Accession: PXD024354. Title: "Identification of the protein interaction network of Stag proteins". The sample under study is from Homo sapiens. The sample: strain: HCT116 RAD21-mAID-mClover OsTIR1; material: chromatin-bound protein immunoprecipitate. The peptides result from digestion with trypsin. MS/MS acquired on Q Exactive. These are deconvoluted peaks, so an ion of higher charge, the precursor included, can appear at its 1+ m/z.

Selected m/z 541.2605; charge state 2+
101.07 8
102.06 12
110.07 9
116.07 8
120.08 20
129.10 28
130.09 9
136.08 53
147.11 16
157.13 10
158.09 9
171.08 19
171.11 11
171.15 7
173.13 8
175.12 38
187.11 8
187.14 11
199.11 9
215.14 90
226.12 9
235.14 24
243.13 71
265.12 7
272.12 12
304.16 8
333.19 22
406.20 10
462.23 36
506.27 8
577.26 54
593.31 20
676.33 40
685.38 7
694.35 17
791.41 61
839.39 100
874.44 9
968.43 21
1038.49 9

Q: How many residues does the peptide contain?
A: 9 residues in total.

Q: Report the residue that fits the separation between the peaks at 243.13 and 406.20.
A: The peaks are 163.07 apart, matching tyrosine (Y) with residue mass 163.06.

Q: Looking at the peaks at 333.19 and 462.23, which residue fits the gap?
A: Between the peaks lies a gap of 129.04, matching glutamate (E), for which the residue mass is 129.04.

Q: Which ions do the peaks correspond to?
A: 175.12 is y1 +R; 333.19 is y3 +TG; 462.23 is y4 +E; 577.26 is y5 +D; 676.33 is y6 +V; 839.39 is y7 +Y; 968.43 is y8 +E; 243.13 is b2 +IE; 406.20 is b3 +Y; 158.09 is y1-NH3; 215.14 is a2; 102.06 is E immonium; 136.08 is Y immonium

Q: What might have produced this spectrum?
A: IEYVDETGR
P(correct): 99%